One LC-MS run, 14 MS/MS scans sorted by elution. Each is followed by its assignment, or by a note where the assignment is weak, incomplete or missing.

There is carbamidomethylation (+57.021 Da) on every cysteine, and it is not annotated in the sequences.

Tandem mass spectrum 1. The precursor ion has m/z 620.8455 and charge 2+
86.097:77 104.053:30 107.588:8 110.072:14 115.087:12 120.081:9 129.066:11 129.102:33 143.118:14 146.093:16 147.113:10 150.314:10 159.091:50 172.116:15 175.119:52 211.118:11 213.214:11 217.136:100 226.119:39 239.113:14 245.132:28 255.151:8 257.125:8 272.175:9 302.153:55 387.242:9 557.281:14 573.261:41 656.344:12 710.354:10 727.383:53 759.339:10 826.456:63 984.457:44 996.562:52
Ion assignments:
175.119 y1
557.281 y5
656.344 y6
727.383 y7
826.456 y8
996.562 y10
245.132 b2
302.153 b3
710.354 y7-NH3
217.136 a2
86.097 L/I immonium
104.053 M immonium
110.072 H immonium
Proposed peptides:
  MIGIVAVSHSAR (0.99)
Calculated mass: 1239.6758 Da | Precursor mass error: +0.5 ppm | Bond coverage: 7 of 11 | Neutral mass: 1239.676 Da

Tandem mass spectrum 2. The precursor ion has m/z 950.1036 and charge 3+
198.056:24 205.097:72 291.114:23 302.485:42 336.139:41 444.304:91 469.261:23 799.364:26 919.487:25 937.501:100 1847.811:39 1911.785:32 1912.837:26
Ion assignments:
444.304 y3
937.501 y8
469.261 y8++
205.097 b2
336.139 b3
1911.785 b17
919.487 y8-H2O
1847.811 b17-CH4SO
Proposed peptides:
  GFMM(+15.99)TAHAYTADQNLQDGPHSDLRR (0.55)
  GFM(+15.99)MTAHAYTADQNLQDGPHSDLRR (0.05)
Localization is not certain.
Neutral mass: 2847.289 Da

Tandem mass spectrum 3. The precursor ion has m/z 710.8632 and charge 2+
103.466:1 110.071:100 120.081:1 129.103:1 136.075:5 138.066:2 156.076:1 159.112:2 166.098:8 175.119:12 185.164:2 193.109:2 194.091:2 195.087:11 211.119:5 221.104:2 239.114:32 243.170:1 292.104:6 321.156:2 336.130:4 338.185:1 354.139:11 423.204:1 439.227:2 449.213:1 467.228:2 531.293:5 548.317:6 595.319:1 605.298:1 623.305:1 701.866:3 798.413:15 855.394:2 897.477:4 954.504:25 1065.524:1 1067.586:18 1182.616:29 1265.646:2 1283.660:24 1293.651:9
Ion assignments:
175.119 y1
954.504 y8
1067.586 y9
1182.616 y10
239.114 b2
354.139 b3
467.228 b4
221.104 b2-H2O
336.130 b3-H2O
449.213 b4-H2O
211.119 a2
439.227 a4
701.866 parent-H2O++
110.071 H immonium
136.075 Y immonium
Proposed peptides:
  THDLLM(+15.99)LAYATR (0.60)
  THLDLM(+15.99)LAYATR (0.10)
The order of two neighbouring residues is in doubt.
Neutral mass: 1419.712 Da

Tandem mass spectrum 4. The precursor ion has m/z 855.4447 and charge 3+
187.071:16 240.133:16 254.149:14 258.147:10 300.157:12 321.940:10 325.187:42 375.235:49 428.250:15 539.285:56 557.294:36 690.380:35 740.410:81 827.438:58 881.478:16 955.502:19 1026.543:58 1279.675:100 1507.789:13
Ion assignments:
375.235 y3
690.380 y6
827.438 y7
955.502 y8
1026.543 y9
1279.675 y12
187.071 b2
300.157 b3
428.250 b4
557.294 b5
881.478 b8
539.285 b5-H2O
240.133 internal KE-H2O
254.149 internal PGV
258.147 internal KE
325.187 internal PVQ
Proposed peptides:
  EGIKEPVQIGSM(+15.99)PGVAQHSLDSLR (0.90)
Calculated mass: 2563.3064 Da | Precursor mass error: +2.3 ppm | Bond coverage: 11 of 23 | Neutral mass: 2563.312 Da

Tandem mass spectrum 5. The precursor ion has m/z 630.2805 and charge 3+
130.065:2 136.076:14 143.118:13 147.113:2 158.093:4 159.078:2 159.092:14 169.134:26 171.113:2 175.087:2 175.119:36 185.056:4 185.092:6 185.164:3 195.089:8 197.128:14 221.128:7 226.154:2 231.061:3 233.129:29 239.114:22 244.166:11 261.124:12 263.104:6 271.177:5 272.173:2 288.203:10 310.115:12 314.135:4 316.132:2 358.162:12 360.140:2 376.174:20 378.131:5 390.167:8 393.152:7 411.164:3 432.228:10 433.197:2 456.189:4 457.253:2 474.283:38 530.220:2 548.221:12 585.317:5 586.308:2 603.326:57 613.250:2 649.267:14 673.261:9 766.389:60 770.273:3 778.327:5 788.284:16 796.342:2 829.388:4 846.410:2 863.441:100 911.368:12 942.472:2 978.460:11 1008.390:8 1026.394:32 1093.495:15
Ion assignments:
175.119 y1
288.203 y2
474.283 y3
603.326 y4
766.389 y5
863.441 y6
432.228 y6++
978.460 y7
1093.495 y8
239.114 b2
376.174 b3
433.197 b4
548.221 b5
649.267 b6
796.342 b7
911.368 b8
456.189 b8++
1026.394 b9
158.093 y1-NH3
271.177 y2-NH3
457.253 y3-NH3
585.317 y4-H2O
846.410 y6-NH3
358.162 b3-H2O
316.132 b6-H2O++
778.327 b7-H2O
1008.390 b9-H2O
195.089 internal HG
231.061 internal DD
233.129 internal PY-CO
261.124 internal PY
263.104 internal FD
310.115 internal HGD
378.131 internal FDD
390.167 internal PYE
411.164 internal HGDT
136.076 Y immonium
159.092 W immonium
Proposed peptides:
  THHGDTFDDPYEWLR (0.99)
Calculated mass: 1887.8176 Da | Precursor mass error: +1.1 ppm | Bond coverage: 13 of 14 | Neutral mass: 1887.820 Da

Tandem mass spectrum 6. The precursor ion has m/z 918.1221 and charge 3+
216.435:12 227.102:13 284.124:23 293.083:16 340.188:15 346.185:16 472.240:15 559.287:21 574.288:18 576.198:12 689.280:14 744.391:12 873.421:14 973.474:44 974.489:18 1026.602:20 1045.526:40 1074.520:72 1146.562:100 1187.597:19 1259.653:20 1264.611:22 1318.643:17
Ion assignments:
559.287 y5
973.474 y9
1074.520 y10
1187.597 y11
1318.643 y12
472.240 b5
1264.611 b12
Proposed peptides:
  TAIDALHEQGVEVAMLTGDNKPTADR (0.90)
Calculated mass: 2751.3498 Da | Precursor mass error: -1.9 ppm | Bond coverage: 7 of 25 | Neutral mass: 2751.344 Da

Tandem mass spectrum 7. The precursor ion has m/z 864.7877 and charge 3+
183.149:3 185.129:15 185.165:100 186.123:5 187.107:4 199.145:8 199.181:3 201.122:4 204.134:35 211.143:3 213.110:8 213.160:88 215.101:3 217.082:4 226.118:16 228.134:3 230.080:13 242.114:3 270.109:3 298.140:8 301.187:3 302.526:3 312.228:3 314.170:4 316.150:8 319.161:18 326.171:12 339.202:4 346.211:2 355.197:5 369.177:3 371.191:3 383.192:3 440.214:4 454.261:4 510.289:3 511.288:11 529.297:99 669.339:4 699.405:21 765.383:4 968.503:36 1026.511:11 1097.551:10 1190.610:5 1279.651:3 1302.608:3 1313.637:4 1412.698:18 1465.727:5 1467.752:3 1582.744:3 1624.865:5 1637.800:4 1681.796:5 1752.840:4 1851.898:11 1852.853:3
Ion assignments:
204.134 y2
319.161 y3
529.297 y5
699.405 y7
968.503 y10
1097.551 y11
1190.610 y24++
213.160 b2
312.228 b3
1624.865 b16
186.123 y2-H2O
187.107 y2-NH3
511.288 y5-H2O
510.289 b5-H2O
185.165 a2
183.149 internal IP-CO
185.129 internal LA
199.145 internal VV
211.143 internal IP
215.101 internal VD
217.082 internal DT
270.109 internal PGD
298.140 internal VDT-H2O
314.170 internal VVD
316.150 internal VDT
326.171 internal PLD
371.191 internal AGEL
383.192 internal DGIP
440.214 internal PGDGI
Proposed peptides:
  IVVDTAGELAADRALEPGDGIPLDGK (0.90)
Calculated mass: 2591.3443 Da | Precursor mass error: -1.2 ppm | Bond coverage: 8 of 25 | Neutral mass: 2591.341 Da

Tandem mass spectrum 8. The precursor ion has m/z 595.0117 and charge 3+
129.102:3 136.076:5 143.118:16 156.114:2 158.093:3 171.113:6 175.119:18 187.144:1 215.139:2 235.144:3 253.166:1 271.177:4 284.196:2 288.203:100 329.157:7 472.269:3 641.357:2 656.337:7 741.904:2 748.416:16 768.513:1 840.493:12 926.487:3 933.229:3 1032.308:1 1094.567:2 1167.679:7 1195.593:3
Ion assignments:
175.119 y1
288.203 y2
472.269 y8++
171.113 b2
284.196 b3
840.493 b8
1167.679 b11
748.416 b14++
158.093 y1-NH3
271.177 y2-NH3
741.904 y13-NH3++
143.118 a2
187.144 internal IT-CO
215.139 internal IT
329.157 internal DRG
Proposed peptides:
  GIITALRDVLDRGDIR (0.90)
Calculated mass: 1782.0112 Da | Precursor mass error: +1.2 ppm | Bond coverage: 6 of 15 | Neutral mass: 1782.013 Da

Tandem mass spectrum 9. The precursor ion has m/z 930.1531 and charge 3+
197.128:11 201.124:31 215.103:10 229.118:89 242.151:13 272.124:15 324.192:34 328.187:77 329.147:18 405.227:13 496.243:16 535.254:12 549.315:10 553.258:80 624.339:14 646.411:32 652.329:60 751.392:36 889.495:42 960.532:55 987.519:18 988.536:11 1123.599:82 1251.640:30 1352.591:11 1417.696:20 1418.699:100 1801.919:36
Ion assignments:
405.227 y3
646.411 y5
889.495 y7
960.532 y8
1123.599 y9
1251.640 y10
1801.919 y16
324.192 b3
496.243 b5
553.258 b6
652.329 b7
751.392 b8
987.519 b10
535.254 b6-H2O
197.128 a2
215.103 internal VD
242.151 internal LQ
272.124 internal VDG
328.187 internal LVD
329.147 internal VDGG
Proposed peptides:
  (-17.03)-QLVDGGVVVHPGPDALQYAQDKIVMR (0.90)
Calculated mass: 2787.4378 Da | Precursor mass error: -0.1 ppm | Bond coverage: 12 of 25 | Neutral mass: 2787.437 Da

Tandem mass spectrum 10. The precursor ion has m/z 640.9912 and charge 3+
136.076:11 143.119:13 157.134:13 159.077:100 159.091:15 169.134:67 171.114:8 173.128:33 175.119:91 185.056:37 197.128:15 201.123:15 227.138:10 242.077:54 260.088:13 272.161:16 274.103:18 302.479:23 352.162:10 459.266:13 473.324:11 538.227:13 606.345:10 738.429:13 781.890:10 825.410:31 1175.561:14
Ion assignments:
175.119 y1
459.266 y4
781.890 y13++
825.410 y14++
159.077 b2
272.161 b3
1175.561 y9-NH3
173.128 internal LS-CO
201.123 internal LS
274.103 internal SDA
159.091 W immonium
Proposed peptides:
  SALSDALAWDREFGQVR (0.90)
Calculated mass: 1919.9490 Da | Precursor mass error: +1.5 ppm | Bond coverage: 5 of 16 | Neutral mass: 1919.952 Da

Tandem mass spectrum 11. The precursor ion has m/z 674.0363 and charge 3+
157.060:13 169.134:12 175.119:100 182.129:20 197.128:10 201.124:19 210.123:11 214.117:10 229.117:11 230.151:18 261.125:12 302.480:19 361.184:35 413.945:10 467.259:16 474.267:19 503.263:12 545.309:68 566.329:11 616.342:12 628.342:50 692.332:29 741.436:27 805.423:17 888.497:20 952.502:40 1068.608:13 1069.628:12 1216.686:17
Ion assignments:
175.119 y1
361.184 y3
474.267 y4
545.309 y5
692.332 y6
805.423 y7
952.502 y8
230.151 b2
1068.608 b11
628.342 y6-CH4SO
888.497 y8-CH4SO
214.117 internal VN
566.329 internal PGVNVV
Proposed peptides:
  TKPGVNVVSSVFLM(+15.99)ALADR (0.90)
Calculated mass: 2019.0823 Da | Precursor mass error: +2.4 ppm | Bond coverage: 8 of 18 | Neutral mass: 2019.087 Da

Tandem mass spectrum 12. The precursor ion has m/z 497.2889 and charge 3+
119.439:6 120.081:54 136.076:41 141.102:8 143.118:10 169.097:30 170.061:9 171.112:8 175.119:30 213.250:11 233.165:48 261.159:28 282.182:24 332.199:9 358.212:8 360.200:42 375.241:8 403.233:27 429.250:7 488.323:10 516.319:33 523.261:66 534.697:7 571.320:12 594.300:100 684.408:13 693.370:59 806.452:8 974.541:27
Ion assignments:
175.119 y1
360.200 y3
523.261 y4
594.300 y5
693.370 y6
806.452 y7
974.541 y9
261.159 b2
332.199 b3
403.233 b4
516.319 b5
684.408 b7
571.320 y11-NH3++
233.165 a2
375.241 a4
488.323 a5
141.102 internal PA-CO
143.118 internal VA-CO
169.097 internal PA
171.112 internal VA
282.182 internal ALP
120.081 F immonium
136.076 Y immonium
Proposed peptides:
  LFAALPAIVAYGQR (0.99)
Calculated mass: 1488.8453 Da | Precursor mass error: -0.3 ppm | Bond coverage: 10 of 13 | Neutral mass: 1488.845 Da

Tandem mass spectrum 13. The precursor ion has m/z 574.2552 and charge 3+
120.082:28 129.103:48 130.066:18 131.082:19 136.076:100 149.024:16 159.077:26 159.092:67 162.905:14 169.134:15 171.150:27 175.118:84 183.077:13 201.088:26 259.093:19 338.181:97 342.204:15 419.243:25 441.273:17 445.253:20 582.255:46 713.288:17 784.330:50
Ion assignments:
175.118 y1
338.181 y2
582.255 y4
713.288 y5
784.330 y6
159.077 b2
131.082 a2
183.077 internal AE-H2O
201.088 internal AE
259.093 internal EE
136.076 Y immonium
Proposed peptides:
  SAEEMLYLAMEDYR (0.90)
Calculated mass: 1719.7484 Da | Precursor mass error: -2.7 ppm | Bond coverage: 6 of 13 | Neutral mass: 1719.744 Da

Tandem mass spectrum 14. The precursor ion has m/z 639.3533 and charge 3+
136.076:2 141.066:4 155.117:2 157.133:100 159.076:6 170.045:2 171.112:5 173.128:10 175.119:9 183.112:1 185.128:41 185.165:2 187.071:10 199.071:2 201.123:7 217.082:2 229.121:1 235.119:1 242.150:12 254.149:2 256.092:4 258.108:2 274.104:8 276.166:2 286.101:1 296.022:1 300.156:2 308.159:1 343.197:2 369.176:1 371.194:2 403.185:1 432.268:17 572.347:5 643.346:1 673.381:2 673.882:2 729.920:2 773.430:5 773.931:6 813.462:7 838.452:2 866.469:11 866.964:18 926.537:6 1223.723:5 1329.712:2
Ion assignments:
175.119 y1
276.166 y2
432.268 y3
572.347 y10++
673.381 y12++
729.920 y13++
773.430 y14++
866.469 y16++
185.128 b2
242.150 b3
371.194 b4
643.346 y5-NH3
813.462 y7-NH3
926.537 y8-NH3
157.133 a2
343.197 a4
159.076 internal GE-CO
171.112 internal LG
173.128 internal SL-CO
183.112 internal SL-H2O
187.071 internal GE
199.071 internal ES-H2O
201.123 internal SL
217.082 internal ES
256.092 internal GES-H2O
274.104 internal GES
300.156 internal LGE
403.185 internal SLSD
673.882 y12++ iso1
773.931 y14++ iso1
866.964 y16++ iso1
Proposed peptides:
  ALGESLSDTVLGLIDRTR (0.99)
Calculated mass: 1915.0375 Da | Precursor mass error: +0.3 ppm | Bond coverage: 9 of 17 | Neutral mass: 1915.038 Da

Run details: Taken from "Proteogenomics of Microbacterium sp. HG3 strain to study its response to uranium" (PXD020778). This one is from Microbacterium sp. The study examines the proteome of Microbacterium sp. HG3 exposed to 10 µM uranyl nitrate compared with unexposed control cultures. Samples were taken 30 min, 4 h and 24 h after exposure, and spectra were searched against a protein database derived from the strain's complete genome. Conditions of this sample: strain: HG3. The digestion used trypsin. The spectra were recorded on Q Exactive HF.